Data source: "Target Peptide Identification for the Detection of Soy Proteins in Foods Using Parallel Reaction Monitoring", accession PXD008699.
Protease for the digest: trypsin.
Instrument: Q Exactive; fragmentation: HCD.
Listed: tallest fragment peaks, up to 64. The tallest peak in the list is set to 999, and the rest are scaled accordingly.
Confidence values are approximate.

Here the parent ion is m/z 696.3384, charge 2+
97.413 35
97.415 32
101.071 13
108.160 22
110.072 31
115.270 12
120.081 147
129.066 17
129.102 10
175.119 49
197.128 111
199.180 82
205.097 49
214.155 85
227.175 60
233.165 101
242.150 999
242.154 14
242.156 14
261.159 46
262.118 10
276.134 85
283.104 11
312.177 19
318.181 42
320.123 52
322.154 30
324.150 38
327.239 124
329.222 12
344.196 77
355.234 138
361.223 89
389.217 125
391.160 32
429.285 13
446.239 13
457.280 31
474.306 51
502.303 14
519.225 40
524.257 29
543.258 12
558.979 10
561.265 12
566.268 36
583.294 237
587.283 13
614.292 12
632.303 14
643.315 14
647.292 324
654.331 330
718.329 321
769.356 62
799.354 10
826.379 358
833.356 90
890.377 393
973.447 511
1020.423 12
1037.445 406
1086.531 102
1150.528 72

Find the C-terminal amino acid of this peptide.
R, that is, arginine.

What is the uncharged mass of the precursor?
1390.662 Da, which is the difference m/z − 1.00728 multiplied by 2.

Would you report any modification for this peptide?
Yes. What should be reported: oxidation on M12.

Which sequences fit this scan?
GAIIFGDAPNNM[+15.9949]R (99%)

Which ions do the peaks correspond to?
a2 101.07, immonium F 120.08, b2 129.07, y1 175.12, int(II-CO) 199.18, int(FG) 205.10, a3 214.16, int(II) 227.18, int(IF-CO) 233.17, b3 242.15, int(IF) 261.16, int(IFG) 318.18, int(FGD) 320.12, y2 322.15, a4 327.24, b4 355.23, int(FGDA) 391.16, a5 474.31, b5 502.30, y9^2+ 519.23, y5-CH4SO 583.29, y5 647.29, y6-CH4SO 654.33, y6 718.33, y7-CH4SO 769.36, y8-CH4SO 826.38, y7 833.36, y8 890.38, y9-CH4SO 973.45, y9-NH3 1020.42, y9 1037.45, y10-CH4SO 1086.53, y10 1150.53

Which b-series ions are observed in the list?
b2, b3, b4 and b5.

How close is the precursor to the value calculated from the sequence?
Since the calculated m/z is 696.3404, the error works out to -2.9 ppm.

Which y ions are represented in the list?
y1, y2, y5, y6, y7, y8, y9 and y10.

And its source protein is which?
Basic 7S globulin (BG, P13917), residues 218 to 230.